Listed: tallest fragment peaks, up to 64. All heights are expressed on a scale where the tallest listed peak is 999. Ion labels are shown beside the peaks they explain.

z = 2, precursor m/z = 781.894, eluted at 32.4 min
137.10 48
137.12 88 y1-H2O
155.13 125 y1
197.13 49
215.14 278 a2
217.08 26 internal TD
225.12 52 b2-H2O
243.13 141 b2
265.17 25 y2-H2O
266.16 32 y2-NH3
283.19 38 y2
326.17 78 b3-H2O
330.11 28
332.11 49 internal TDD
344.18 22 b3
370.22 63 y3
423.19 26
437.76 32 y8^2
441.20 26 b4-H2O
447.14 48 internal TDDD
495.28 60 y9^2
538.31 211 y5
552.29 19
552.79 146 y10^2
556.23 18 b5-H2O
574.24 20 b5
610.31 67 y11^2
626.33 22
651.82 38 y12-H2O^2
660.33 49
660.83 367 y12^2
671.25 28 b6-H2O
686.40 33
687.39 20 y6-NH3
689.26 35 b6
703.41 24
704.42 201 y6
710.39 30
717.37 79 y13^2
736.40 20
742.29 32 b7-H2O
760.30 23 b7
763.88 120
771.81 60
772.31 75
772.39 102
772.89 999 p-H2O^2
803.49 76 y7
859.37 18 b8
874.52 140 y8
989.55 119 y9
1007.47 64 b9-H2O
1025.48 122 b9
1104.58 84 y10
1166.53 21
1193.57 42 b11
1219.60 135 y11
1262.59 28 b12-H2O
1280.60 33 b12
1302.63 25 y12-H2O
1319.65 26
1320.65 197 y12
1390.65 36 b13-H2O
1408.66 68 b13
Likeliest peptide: ELTDDDAVR[Label:13C(6)15N(4)]PASQK[Label:13C(6)15N(2)] (confident, 99%)
Modifications: a heavy SILAC label on R9 and a heavy SILAC label on K14; Calculated monoisotopic mass: 1561.7703 Da; Share of listed intensity explained: 86%; Bonds covered: 12 of 13; Species: Drosophila melanogaster; Stretches of unproven order: P10-A11

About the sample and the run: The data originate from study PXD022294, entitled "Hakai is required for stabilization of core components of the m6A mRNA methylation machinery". Origin (species): Drosophila melanogaster. Conditions of this sample: strain: S2R+; material: cells; silac mix: Hakai knockdown (heavy) vs lacZ control knockdown (light), forward. The proteins underwent trypsin digestion. Precursors were fragmented using HCD; instrument: Q Exactive Plus.